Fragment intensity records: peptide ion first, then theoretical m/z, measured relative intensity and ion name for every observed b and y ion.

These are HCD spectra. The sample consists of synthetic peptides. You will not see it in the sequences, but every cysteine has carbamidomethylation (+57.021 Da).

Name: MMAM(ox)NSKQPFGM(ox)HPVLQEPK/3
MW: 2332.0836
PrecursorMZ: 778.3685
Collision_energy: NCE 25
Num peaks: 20
147.11 16 y1+
244.17 89 y2+
263.09 21 b2+
334.13 11 b3+
405.74 9 y7++
474.27 18 y8++
614.35 11 y5+
698.36 58 y12++
762.32 46 b13++
762.39 15 y13++
810.33 13 b7+
810.47 85 y7+
869.95 24 y15++
926.97 44 y16++
938.39 16 b8+
947.53 13 y8+
980.95 10 b17++
1036.01 43 y18++
1045.47 100 b18++
1101.53 12 y19++

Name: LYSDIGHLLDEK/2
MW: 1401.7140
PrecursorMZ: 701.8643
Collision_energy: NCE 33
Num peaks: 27
147.11 38 y1+
276.16 73 y2+
277.15 74 b2+
364.19 11 b3+
377.71 3 y6++
391.18 28 y3+
406.22 5 y7++
462.76 13 y8++
479.21 24 b4+
504.27 31 y4+
520.27 8 y9++
563.79 43 y10++
564.29 28 b10++
592.30 3 b5+
617.35 36 y5+
645.32 38 y11++
754.41 24 y6+
786.38 18 b7+
811.43 82 y7+
899.46 16 b8+
924.51 35 y8+
1012.55 6 b9+
1039.54 22 y9+
1126.57 100 y10+
1127.57 63 b10+
1256.62 5 b11+
1289.64 12 y11+

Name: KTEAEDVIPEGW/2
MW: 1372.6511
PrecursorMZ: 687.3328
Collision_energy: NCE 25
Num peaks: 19
205.10 8 y1+
262.12 16 y2+
359.19 1 b3+
387.19 1 b7++
391.16 2 y3+
430.23 1 b4+
443.73 1 b8++
488.21 98 y4+
492.26 1 b9++
559.27 3 b5+
585.29 1 b11++
601.30 6 y5+
674.30 2 b6+
773.37 12 b7+
815.39 1 y7+
886.45 100 b8+
983.50 1 b9+
1112.55 13 b10+
1169.57 9 b11+

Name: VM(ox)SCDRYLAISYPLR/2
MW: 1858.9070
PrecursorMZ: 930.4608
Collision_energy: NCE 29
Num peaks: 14
175.12 33 y1+
385.26 13 y3+
548.31 7 y9++
548.32 7 y4+
626.36 100 y10++
635.35 12 y5+
748.44 9 y6+
763.89 11 y12++
765.30 7 b6+
819.47 17 y7+
880.93 8 y14++
1095.62 9 y9+
1475.67 15 b12+
1685.80 7 b14+

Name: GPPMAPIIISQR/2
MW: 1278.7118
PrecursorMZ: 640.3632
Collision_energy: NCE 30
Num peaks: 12
155.08 21 b2+
175.12 6 y1+
252.13 12 b3+
383.17 4 b4+
390.21 25 y3+
454.21 29 b5+
611.85 3 y11++
616.38 3 y5+
826.51 100 y7+
897.55 24 y8+
1028.59 13 y9+
1125.64 75 y10+

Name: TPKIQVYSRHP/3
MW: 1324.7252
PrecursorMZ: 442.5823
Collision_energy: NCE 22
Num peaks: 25
116.07 63 y1+
199.11 14 b2+
248.63 3 y4++
253.13 2 y2+
284.68 13 b5++
327.20 3 b3+
330.17 25 y5++
334.21 13 b6++
379.70 7 y6++
409.23 52 y3+
415.74 7 b7++
440.29 3 b4+
443.73 4 y7++
459.26 1 b8++
496.26 55 y4+
500.27 14 y8++
537.31 13 b9++
564.32 56 y9++
568.35 27 b5+
605.84 100 b10++
612.85 47 y10++
659.33 48 y5+
667.41 26 b6+
758.39 7 y6+
1073.61 2 b9+

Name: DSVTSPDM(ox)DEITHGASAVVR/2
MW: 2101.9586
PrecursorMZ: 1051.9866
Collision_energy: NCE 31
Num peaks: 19
175.12 31 y1+
203.07 7 b2+
274.19 7 y2+
302.13 21 b3+
403.18 22 b4+
531.32 8 y5+
602.36 10 y6+
659.38 71 y7+
701.34 30 y13++
796.44 54 y8+
807.38 100 y15++
850.90 60 y16++
897.49 64 y9+
901.42 39 y17++
950.96 9 y18++
994.47 25 y19++
1010.57 26 y10+
1139.62 25 y11+
1613.76 8 y15+

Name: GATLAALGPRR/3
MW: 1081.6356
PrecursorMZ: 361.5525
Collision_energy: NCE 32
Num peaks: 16
129.07 9 b2+
175.12 29 y1+
214.64 1 y3++
230.11 4 b3+
243.15 5 y4++
299.69 8 y5++
335.21 21 y6++
370.73 100 y7++
427.27 37 y8++
428.27 5 y3+
477.80 25 y9++
485.29 13 y4+
513.31 3 y10++
598.38 4 y5+
669.42 5 y6+
740.45 6 y7+

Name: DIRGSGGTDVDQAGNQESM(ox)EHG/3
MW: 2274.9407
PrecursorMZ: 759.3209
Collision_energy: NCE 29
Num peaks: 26
213.10 16 y2+
229.12 6 b2+
342.14 8 y3+
385.22 7 b3+
430.20 36 b9++
479.73 15 b10++
489.18 10 y4+
529.27 8 b5+
537.25 24 b11++
576.21 33 y5+
586.29 6 b6+
601.28 15 b12++
602.24 6 y11++
636.79 15 b13++
705.25 25 y6+
744.36 22 b8+
786.36 7 b16++
833.31 10 y7+
859.39 100 b9+
947.35 12 y8+
958.46 37 b10+
1004.37 53 y9+
1073.49 42 b11+
1075.41 24 y10+
1201.54 10 b12+
1272.58 6 b13+

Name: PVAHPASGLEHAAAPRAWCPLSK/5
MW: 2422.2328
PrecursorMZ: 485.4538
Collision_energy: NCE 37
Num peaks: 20
147.11 79 y1+
197.13 36 b2+
203.12 29 b4++
234.14 100 y2+
268.17 46 b3+
287.16 15 b6++
359.19 30 b8++
366.19 28 b11+++
389.87 14 b12+++
405.22 83 b4+
444.28 25 y4+
584.30 15 b12++
593.31 17 y10++
628.83 17 y11++
655.34 16 b14++
664.35 35 y12++
717.37 45 b8+
732.88 17 y13++
830.45 33 b9+
959.49 17 b10+